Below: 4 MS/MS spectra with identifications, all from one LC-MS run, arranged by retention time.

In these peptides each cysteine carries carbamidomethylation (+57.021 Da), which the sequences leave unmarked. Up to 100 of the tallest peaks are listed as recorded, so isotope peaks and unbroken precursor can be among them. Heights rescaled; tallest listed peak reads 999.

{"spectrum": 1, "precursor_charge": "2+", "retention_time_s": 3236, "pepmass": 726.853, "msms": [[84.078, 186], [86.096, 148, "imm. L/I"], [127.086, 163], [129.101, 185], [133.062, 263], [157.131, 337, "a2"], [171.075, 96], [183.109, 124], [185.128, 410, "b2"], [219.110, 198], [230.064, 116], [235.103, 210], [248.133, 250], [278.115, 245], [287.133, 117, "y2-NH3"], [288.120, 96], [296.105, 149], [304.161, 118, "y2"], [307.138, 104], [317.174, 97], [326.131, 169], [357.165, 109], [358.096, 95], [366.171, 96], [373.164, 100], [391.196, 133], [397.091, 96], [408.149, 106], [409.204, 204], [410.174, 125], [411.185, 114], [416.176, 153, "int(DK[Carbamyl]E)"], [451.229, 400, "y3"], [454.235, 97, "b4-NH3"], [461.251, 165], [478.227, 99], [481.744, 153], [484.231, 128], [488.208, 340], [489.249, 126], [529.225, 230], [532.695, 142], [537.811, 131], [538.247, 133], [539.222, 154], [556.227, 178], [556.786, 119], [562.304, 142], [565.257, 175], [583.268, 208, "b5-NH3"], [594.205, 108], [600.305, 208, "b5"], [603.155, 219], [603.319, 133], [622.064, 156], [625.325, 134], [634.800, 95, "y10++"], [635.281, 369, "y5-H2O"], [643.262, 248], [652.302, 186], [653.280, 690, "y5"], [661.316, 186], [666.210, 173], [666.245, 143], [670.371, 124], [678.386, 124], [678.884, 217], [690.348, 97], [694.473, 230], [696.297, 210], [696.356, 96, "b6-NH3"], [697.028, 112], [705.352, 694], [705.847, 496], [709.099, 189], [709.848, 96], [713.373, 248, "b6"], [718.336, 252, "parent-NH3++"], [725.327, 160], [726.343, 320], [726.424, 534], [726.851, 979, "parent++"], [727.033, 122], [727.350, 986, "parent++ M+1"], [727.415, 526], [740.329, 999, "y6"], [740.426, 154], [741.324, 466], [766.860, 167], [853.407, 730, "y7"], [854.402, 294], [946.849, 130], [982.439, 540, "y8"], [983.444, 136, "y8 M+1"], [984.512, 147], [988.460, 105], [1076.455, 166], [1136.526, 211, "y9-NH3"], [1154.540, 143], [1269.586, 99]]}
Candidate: ALDK[Carbamyl]ELSSDFER, high, 90%

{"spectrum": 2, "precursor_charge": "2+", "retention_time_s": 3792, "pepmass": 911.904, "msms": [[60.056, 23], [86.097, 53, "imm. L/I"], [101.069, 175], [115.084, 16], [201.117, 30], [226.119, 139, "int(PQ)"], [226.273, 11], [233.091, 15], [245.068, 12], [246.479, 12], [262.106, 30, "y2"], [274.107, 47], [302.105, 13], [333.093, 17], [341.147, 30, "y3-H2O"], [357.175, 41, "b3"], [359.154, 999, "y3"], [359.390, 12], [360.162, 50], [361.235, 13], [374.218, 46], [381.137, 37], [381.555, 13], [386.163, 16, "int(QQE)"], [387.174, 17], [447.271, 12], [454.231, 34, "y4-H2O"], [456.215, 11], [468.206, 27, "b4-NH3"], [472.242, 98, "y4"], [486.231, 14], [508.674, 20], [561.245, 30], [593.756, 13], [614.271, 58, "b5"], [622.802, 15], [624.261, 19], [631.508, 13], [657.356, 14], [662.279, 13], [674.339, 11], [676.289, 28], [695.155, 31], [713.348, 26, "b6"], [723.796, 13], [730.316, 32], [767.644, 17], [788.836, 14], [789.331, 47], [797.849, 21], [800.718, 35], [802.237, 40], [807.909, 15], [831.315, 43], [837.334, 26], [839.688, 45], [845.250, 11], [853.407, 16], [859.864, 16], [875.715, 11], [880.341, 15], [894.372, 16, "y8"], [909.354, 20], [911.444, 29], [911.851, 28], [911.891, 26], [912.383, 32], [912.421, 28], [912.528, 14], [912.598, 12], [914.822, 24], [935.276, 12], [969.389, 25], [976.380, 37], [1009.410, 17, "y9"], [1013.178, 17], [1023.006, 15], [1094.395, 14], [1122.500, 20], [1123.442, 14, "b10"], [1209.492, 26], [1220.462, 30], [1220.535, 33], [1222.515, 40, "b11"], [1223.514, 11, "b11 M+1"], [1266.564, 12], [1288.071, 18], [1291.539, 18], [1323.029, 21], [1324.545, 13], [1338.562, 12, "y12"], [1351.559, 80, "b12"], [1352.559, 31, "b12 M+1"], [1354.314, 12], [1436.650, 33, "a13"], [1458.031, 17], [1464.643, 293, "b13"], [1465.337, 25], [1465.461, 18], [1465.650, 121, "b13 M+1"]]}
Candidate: DLQQEVTDGDVEIPQD and a sodium ion in place of a proton (+21.982 Da), position not fixed by the fragments, high, 90%

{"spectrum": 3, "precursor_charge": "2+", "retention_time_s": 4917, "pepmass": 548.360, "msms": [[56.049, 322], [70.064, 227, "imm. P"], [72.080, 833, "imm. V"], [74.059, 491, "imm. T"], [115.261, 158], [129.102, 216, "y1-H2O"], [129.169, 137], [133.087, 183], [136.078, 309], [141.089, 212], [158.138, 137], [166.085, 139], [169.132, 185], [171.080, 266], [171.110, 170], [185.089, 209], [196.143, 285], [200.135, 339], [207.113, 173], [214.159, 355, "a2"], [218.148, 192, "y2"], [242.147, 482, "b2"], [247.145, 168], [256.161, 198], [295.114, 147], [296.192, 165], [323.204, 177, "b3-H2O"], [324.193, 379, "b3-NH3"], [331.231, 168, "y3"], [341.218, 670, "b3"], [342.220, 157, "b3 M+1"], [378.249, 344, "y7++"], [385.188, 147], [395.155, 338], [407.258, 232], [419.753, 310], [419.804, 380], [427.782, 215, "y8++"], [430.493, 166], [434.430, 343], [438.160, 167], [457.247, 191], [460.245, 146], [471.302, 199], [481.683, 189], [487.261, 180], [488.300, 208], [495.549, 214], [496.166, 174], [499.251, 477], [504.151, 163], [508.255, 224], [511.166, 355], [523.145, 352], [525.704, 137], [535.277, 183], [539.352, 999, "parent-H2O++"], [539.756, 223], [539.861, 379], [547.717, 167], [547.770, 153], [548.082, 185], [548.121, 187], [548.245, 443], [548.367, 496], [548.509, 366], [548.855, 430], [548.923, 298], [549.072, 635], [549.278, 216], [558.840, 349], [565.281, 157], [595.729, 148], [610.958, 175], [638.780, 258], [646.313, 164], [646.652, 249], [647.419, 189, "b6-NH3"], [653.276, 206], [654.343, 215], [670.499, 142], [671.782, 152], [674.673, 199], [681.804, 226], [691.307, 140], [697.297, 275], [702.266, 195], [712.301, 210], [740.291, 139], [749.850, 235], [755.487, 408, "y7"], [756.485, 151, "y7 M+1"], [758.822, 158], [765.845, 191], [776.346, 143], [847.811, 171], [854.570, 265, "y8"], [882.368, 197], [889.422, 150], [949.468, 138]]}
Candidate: QLVPLLTIAK, high, 90%

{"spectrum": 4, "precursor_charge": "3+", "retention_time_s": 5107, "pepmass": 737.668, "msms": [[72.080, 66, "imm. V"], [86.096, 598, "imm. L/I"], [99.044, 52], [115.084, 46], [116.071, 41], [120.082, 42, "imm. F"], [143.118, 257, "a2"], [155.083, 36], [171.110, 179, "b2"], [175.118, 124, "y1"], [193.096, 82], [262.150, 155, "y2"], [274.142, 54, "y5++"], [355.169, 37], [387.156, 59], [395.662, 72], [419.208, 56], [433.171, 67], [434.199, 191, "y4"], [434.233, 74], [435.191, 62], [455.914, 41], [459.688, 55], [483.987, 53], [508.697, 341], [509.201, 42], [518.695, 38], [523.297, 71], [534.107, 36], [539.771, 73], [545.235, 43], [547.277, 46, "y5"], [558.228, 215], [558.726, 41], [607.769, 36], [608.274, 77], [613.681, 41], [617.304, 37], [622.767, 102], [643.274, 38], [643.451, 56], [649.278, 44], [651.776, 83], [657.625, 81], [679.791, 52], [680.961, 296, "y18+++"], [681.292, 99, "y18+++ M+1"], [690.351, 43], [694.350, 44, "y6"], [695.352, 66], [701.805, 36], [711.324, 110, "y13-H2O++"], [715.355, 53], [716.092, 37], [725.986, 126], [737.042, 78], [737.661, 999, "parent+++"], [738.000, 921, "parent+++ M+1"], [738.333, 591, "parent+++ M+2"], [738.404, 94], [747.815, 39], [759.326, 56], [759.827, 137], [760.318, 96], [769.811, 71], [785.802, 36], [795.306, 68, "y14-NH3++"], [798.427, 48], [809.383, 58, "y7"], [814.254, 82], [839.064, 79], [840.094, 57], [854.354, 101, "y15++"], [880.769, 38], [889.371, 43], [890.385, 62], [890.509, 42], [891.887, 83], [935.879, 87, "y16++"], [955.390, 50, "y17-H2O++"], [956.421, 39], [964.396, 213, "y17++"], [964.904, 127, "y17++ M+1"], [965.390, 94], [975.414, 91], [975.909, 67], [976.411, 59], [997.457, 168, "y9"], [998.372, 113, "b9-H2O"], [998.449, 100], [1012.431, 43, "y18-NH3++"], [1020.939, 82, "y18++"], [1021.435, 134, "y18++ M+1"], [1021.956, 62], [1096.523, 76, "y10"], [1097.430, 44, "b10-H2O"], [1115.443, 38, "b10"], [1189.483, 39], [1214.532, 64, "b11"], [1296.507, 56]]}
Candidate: GILGYTEEDVVSTDFIGDSR and a potassium ion in place of a proton (+37.956 Da), position not fixed by the fragments, high, 90%

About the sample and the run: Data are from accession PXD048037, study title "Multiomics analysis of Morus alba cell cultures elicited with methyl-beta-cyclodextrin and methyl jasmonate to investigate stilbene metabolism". The biological material was derived from Morus alba. Experimental condition: material: suspension culture cells; extract: total protein, phenol extraction, tryptic digest. Proteolysis was carried out with trypsin. Measured on 6550 iFunnel Q-TOF LC/MS (CID).